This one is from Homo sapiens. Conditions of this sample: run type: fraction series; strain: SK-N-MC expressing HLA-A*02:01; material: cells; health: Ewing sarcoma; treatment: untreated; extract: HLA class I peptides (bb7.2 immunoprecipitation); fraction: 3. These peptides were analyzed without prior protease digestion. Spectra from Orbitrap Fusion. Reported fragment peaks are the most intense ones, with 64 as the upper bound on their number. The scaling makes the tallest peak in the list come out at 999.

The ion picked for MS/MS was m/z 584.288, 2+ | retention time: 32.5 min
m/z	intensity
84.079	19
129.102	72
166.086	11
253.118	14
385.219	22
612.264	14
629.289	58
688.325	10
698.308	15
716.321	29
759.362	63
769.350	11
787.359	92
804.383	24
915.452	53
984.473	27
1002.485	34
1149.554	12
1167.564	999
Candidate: RLDEDSAKSF
Estimated confidence: secure, 99%
Molecular formula: C49H78N14O19
Monoisotopic mass: 1166.5568 Da
Bonds covered: 6 of 9
Protein: Liprin-alpha-3 (PPFIA3, O75145)
Protein positions: 1115-1124
Measured neutral mass: 1166.561 Da
Residues whose order the peaks leave open: R1-D3, E4-D5
What each peak is:
y1+: 166.09
y2+: 253.12
b3+: 385.22
b5+: 629.29
b6+: 716.32
b7+: 787.36
b8+: 915.45
b9+: 1002.49
b5-NH3+: 612.26
b6-H2O+: 698.31
b7-H2O+: 769.35
b9-H2O+: 984.47
a6+: 688.33
a7+: 759.36
precursor+: 1167.56
imm(K-NH3): 84.08